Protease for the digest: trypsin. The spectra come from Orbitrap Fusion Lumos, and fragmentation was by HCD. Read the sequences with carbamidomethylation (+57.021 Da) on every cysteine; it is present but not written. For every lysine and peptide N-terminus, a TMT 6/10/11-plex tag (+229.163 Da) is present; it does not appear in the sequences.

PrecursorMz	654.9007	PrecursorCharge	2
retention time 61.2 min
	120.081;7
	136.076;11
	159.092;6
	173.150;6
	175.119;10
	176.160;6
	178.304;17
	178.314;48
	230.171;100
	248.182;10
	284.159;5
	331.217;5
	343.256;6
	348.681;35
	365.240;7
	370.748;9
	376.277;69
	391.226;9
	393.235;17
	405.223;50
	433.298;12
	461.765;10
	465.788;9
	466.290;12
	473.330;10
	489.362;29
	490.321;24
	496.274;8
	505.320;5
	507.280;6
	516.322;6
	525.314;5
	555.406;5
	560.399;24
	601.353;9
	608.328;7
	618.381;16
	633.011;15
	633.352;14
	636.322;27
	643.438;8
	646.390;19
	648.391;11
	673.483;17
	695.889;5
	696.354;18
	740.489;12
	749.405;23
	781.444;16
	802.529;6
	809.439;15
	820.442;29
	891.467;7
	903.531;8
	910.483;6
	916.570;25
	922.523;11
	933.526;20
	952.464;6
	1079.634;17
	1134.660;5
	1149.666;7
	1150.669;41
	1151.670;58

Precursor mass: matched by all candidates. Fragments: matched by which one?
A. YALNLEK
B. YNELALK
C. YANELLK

Answer: B
Match counts for b and y ions: 5 for A, 12 for B and 6 for C.

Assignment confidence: very strong
Fragment assignments:
* 136.076 = immonium Y
* 230.171 = cleaved tag
* 365.240 = a1
* 376.277 = y1
* 393.235 = b1
* 489.362 = y2
* 507.280 = b2
* 560.399 = y3
* 608.328 = a3
* 636.322 = b3
* 646.390 = parent-NH3++
* 673.483 = y4
* 749.405 = b4
* 802.529 = y5
* 820.442 = b5
* 916.570 = y6
* 933.526 = b6
Looks chimeric with: EHAELLMEYQNK/3 at m/z 655.02, with y2 490.321, b2 496.274, y3 618.381, b4 696.354, y4 781.444, b5 809.439, y5 910.483, b6 922.523